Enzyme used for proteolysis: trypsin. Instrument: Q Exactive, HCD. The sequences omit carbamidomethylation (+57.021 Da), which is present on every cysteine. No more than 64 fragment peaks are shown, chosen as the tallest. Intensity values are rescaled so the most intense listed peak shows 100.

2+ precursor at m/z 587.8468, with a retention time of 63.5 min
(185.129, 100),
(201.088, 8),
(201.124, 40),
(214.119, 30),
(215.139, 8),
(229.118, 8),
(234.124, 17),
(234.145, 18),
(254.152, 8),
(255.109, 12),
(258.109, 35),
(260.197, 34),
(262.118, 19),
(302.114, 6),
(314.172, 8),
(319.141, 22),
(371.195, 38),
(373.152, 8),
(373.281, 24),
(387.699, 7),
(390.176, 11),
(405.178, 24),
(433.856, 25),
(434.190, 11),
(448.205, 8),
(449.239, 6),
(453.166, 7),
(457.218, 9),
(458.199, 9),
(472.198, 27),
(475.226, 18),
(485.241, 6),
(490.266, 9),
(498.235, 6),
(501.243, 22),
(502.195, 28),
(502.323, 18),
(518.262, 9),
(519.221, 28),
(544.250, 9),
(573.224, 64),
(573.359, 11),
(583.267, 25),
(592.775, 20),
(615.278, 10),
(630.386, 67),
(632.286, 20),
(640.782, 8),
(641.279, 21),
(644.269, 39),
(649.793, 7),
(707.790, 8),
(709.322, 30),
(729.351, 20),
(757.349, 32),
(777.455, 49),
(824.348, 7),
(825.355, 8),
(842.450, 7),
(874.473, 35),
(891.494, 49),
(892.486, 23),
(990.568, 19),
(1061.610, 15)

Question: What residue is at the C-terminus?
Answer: Lysine, written K.

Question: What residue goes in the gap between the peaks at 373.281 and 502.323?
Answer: A residue mass of 129.043, that of glutamate (E), matches the observed gap of 129.042.

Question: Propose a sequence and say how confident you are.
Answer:
1) LAVNFGAEILK (prob. 99%)

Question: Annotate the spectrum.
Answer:
260.197: y2
373.281: y3
502.323: y4
573.359: y5
630.386: y6
777.455: y7
891.494: y8
990.568: y9
1061.610: y10
185.129: b2
874.473: y8-NH3
258.109: int. GAE
314.172: int. AEI
319.141: int. NFG
371.195: int. GAEI
390.176: int. NFGA
405.178: int. FGAE